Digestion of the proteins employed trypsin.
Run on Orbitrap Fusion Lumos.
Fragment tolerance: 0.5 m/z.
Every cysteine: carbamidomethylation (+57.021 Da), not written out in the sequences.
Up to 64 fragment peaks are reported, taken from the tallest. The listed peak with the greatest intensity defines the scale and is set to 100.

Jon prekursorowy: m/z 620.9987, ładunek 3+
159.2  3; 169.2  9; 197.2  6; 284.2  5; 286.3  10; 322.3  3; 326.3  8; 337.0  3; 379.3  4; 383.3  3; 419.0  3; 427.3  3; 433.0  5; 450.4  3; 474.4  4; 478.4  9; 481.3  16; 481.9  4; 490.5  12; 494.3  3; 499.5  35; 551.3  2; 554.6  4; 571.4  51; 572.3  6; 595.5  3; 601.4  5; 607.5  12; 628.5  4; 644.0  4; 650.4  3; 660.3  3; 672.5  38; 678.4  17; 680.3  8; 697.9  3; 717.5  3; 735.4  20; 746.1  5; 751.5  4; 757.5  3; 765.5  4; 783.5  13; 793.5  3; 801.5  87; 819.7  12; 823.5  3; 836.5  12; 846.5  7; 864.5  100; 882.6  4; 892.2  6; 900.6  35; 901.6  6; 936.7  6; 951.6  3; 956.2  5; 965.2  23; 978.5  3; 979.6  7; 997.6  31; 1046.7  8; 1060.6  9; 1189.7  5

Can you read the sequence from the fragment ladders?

Precursor (3+) at m/z 620.9987: neutral mass 1859.974 Da.

Starting from water plus a proton (19.018), the y series reads from the C-terminus:
y? 474.4: +455.4 = a gap, left open
y? 571.4: +97.0 = P
y? 672.5: +101.1 = T
y? 801.5: +129.0 = E
y? 900.6: +99.1 = V
y? 997.6: +97.0 = P
Step from the final y ion to the whole peptide (MH+): 863.4 = a gap, left open

The b ladder begins at 1.007 (a proton) and is read from the N-terminus:
b? 322.3: +321.3 = a gap, left open
b? 379.3: +57.0 = G
b? 478.4: +99.1 = V
b? 607.5: +129.1 = E
b? 678.4: +70.9 = A
b? 735.4: +57.0 = G
b? 864.5: +129.1 = E
b? 1060.6: +196.1 = perhaps P + V (order unknown)
b? 1189.7: +129.1 = E

Result: [gap 321.3]GVEAGEPVETP[gap 455.4], incomplete where a mass is shown.

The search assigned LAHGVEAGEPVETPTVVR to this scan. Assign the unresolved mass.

321.3: LAH, 321.180 by calculation
455.4: TVVR, 455.286 by calculation
The whole peptide comes to 1859.974 Da, against 1859.974 measured.

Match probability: 99%
Fragment matches: 474.4 = y4; 571.4 = y5; 286.3 = y5(2+); 672.5 = y6; 801.5 = y7; 900.6 = y8; 997.6 = y9; 499.5 = y9(2+); 322.3 = b3; 379.3 = b4; 478.4 = b5; 607.5 = b6; 678.4 = b7; 735.4 = b8; 864.5 = b9; 433.0 = b9(2+); 481.3 = b10(2+); 1060.6 = b11; 1189.7 = b12; 595.5 = b12(2+); 783.5 = y7-H2O; 882.6 = y8-H2O; 979.6 = y9-H2O; 490.5 = y9-H2O(2+); 660.3 = b7-H2O; 717.5 = b8-H2O; 846.5 = b9-H2O; 450.4 = a5; 650.4 = a7; 836.5 = a9; 572.3 = y5 M+1; 901.6 = y8 M+1